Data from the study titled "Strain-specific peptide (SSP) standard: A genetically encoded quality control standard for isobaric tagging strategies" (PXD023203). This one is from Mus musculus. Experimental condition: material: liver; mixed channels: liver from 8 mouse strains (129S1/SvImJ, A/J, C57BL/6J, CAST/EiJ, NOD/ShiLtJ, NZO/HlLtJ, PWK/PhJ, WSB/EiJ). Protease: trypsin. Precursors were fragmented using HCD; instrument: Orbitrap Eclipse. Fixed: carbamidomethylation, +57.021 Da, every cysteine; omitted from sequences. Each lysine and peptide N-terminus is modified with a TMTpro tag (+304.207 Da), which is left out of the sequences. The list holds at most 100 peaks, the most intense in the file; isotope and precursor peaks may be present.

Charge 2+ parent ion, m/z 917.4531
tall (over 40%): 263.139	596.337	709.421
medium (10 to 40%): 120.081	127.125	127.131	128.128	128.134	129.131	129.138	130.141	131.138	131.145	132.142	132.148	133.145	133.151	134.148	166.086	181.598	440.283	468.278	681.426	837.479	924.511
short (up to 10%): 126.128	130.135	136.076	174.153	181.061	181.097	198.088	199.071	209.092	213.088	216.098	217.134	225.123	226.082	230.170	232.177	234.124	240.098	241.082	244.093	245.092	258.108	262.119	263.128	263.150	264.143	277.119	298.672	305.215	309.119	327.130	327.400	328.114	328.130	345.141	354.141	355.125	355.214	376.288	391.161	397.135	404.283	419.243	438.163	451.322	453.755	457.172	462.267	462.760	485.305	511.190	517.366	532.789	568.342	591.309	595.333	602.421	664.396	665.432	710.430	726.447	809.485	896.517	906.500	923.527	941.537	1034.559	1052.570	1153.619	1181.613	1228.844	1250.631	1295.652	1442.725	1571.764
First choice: YQLQSQENFEPF (confident, 99%)
PTMs: only the fixed ones
Molecular formula: C78[13C]7H121N17[15N]2O26
Calculated monoisotopic mass: 1832.8906 Da
Bond coverage: 11 of 11
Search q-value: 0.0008
Taxon: Mus musculus
Precursor neutral mass: 1832.892 Da
Peptide ends: one end was not made by the enzyme
Fragment ions: 120.081 imm F | 126.128 reporter | 127.125 reporter | 127.131 reporter | 128.128 reporter | 128.134 reporter | 129.131 reporter | 129.138 reporter | 130.135 reporter | 130.141 reporter | 131.138 reporter | 131.145 reporter | 132.142 reporter | 132.148 reporter | 133.145 reporter | 133.151 reporter | 134.148 reporter | 136.076 imm Y | 166.086 y1 | 198.088 int(QS-H2O) | 216.098 int(QS) | 226.082 int(EN-H2O) | 234.124 int(NF-CO) | 240.098 int(QE-H2O) | 244.093 int(EN) | 258.108 int(QE) | 262.119 int(NF) | 263.139 y2 | 264.143 y2 isotope | 277.119 int(FE) | 305.215 cleaved tag | 327.130 int(SQE-H2O) | 345.141 int(SQE) | 391.161 int(ENF) | 440.283 a1 | 468.278 b1 | 568.342 a2 | 596.337 b2 | 681.426 a3 | 709.421 b3 | 710.430 b3 isotope | 809.485 a4 | 837.479 b4 | 896.517 a5 | 906.500 b5-H2O | 924.511 b5 | 1034.559 b6-H2O | 1052.570 b6 | 1153.619 a7 | 1181.613 b7 | 1295.652 b8 | 1442.725 b9 | 1571.764 b10